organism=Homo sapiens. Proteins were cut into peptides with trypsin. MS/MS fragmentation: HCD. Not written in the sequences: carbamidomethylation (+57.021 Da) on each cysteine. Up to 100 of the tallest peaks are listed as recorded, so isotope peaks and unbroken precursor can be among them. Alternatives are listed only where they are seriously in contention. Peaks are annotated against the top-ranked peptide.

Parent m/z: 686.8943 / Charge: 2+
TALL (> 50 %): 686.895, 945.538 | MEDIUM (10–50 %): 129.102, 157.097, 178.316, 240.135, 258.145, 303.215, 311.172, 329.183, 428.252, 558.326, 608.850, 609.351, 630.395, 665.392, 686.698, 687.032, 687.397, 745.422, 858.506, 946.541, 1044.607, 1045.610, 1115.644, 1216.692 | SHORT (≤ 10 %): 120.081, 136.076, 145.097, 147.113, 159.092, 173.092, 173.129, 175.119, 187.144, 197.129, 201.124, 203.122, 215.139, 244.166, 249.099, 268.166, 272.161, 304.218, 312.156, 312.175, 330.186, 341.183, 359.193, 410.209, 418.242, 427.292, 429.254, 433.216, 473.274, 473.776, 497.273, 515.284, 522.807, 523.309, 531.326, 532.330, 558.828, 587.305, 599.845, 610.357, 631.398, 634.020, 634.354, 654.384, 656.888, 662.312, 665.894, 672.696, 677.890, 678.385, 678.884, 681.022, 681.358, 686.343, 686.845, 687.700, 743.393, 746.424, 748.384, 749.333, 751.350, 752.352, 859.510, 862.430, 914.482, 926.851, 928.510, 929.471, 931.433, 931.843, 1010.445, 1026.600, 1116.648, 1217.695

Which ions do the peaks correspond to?
175.119 -> y1 | 303.215 -> y2 | 418.242 -> y3 | 531.326 -> y4 | 630.395 -> y5 | 745.422 -> y6 | 858.506 -> y7 | 945.538 -> y8 | 473.274 -> y8++ | 1044.607 -> y9 | 522.807 -> y9++ | 1115.644 -> y10 | 558.326 -> y10++ | 1216.692 -> y11 | 608.850 -> y11++ | 157.097 -> b1 | 258.145 -> b2 | 329.183 -> b3 | 428.252 -> b4 | 515.284 -> b5 | 743.393 -> b7 | 599.845 -> b11++ | 928.510 -> y8-NH3 | 1026.600 -> y9-H2O | 240.135 -> b2-H2O | 311.172 -> b3-H2O | 497.273 -> b5-H2O | 129.102 -> a1 | 677.890 -> p-H2O++ | 678.385 -> p-NH3++ | 686.895 -> p++ | 145.097 -> int(TA-CO) | 173.092 -> int(TA) | 173.129 -> int(SL-CO) | 201.124 -> int(SL) | 272.161 -> int(TAV) | 359.193 -> int(TAVS) | 304.218 -> y2 M+1 | 312.175 -> b3-H2O M+1 | 330.186 -> b3 M+1 | 429.254 -> b4 M+1 | 473.776 -> y8++ M+1 | 523.309 -> y9++ M+1 | 532.330 -> y4 M+1 | 558.828 -> y10++ M+1 | 609.351 -> y11++ M+1 | 631.398 -> y5 M+1 | 678.884 -> p-NH3++ M+1 | 687.397 -> p++ M+1 | 746.424 -> y6 M+1 | 859.510 -> y7 M+1 | 946.541 -> y8 M+1 | 1045.610 -> y9 M+1 | 1116.648 -> y10 M+1 | 1217.695 -> y11 M+1

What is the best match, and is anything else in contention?
[+43.0058]-ITAVSLDVLDKR
Match probability: 0.90

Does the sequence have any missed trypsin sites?
The enzyme failed to cut after K11, giving a count of 1.

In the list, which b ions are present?
b1, b2, b3, b4, b5, b7 and b11.

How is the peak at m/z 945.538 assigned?
The m/z 945.538 peak is y8, meaning the last 8 residues (SLDVLDKR), charge 1+.

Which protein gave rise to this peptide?
Pro-epidermal growth factor (EGF, P01133), residues 202 to 213.